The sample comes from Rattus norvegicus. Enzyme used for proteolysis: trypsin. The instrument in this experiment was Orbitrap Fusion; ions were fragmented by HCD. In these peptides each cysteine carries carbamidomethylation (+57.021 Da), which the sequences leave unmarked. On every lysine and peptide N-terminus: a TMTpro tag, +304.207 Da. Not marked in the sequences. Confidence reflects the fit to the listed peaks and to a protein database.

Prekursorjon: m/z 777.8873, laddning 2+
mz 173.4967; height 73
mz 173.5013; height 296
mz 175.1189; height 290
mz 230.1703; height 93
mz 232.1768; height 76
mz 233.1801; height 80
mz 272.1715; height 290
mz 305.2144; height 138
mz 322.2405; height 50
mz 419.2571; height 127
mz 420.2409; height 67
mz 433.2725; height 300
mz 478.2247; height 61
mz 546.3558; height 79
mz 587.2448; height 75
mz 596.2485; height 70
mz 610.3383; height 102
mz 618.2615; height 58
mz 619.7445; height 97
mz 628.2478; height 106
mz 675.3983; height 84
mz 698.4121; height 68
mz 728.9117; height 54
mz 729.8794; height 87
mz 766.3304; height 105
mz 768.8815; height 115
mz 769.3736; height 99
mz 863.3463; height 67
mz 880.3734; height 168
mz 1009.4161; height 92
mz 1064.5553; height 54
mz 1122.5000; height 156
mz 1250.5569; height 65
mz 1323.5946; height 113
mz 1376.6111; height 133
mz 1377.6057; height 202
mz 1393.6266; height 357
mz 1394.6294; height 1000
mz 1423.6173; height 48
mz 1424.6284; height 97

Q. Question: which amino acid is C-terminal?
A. R, that is, arginine.

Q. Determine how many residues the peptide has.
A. 12 residues.

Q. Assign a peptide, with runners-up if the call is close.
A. QLENGGSSSSER
Confidence in the match: 99%
Competing matches: n/a

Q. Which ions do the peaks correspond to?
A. 175.1189 [y1] | 305.2144 [whole tag] | 433.2725 [b1] | 478.2247 [y4] | 546.3558 [b2] | 675.3983 [b3] | 766.3304 [y8] | 768.8815 [precursor-18^2+] | 769.3736 [precursor-17^2+] | 863.3463 [y9-17] | 880.3734 [y9] | 1009.4161 [y10] | 1122.5000 [y11]

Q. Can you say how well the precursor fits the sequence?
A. The calculated m/z is 777.8876, so the error is -0.4 ppm.

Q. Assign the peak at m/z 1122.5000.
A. The signal at m/z 1122.5000 is annotated y11: the last 11 residues (LENGGSSSSER), charge 1+.